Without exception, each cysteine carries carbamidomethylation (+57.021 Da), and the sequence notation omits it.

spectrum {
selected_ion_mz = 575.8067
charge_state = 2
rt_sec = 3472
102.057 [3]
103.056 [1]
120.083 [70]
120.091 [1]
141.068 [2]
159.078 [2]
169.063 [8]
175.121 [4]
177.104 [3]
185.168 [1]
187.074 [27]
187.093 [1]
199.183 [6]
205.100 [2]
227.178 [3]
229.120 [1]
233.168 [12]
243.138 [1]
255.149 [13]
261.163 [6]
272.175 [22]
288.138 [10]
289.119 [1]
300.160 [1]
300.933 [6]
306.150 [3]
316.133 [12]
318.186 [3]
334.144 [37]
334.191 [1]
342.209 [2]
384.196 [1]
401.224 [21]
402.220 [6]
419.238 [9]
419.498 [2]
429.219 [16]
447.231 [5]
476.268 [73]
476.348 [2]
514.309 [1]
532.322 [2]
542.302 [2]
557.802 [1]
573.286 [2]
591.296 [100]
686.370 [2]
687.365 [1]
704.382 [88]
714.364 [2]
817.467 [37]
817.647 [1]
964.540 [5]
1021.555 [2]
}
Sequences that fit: {"EGFLLDGFPR": 0.99}
Modifications: none
Calculated monoisotopic mass: 1149.5819 Da
Precursor mass error: +14.8 ppm
Explained intensity: 90%
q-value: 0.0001
Precursor neutral mass: 1149.599 Da
Order taken from the database: G7-F8
Assigned peaks: 591.296 (y5) | 704.382 (y6) | 476.268 (y4) | 120.083 (Imm-F) | 817.467 (y7) | 334.144 (b3) | 187.074 (b2) | 272.175 (y2) | 429.219 (b4-18) | 255.149 (y2-17) | 233.168 (FL-28 internal) | 316.133 (b3-18) | 419.238 (a4) | 169.063 (b2-18) | 261.163 (FL internal) | 199.183 (LL-28 internal) | 402.220 (y3-17) | 447.231 (b4) | 964.540 (y8) | 175.121 (y1) | 227.178 (LL internal) | 318.186 (GFL internal) | 306.150 (a3) | 102.057 (a1) | 177.104 (GF-28 internal) | 342.209 (LLD internal) | 1021.555 (y9) | 205.100 (GF internal) | 573.286 (y5-18) | 159.078 (a2) | 686.370 (y6-18) | 542.302 (b5-18) | 229.120 (LD internal)

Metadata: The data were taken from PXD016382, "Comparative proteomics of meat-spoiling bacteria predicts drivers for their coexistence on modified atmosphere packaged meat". Sample details: material: bacterial cells; medium: meat simulation medium; time: exponential growth phase. Digestion: trypsin. Peptides were fragmented with HCD and the spectra were recorded on Q Exactive HF-X.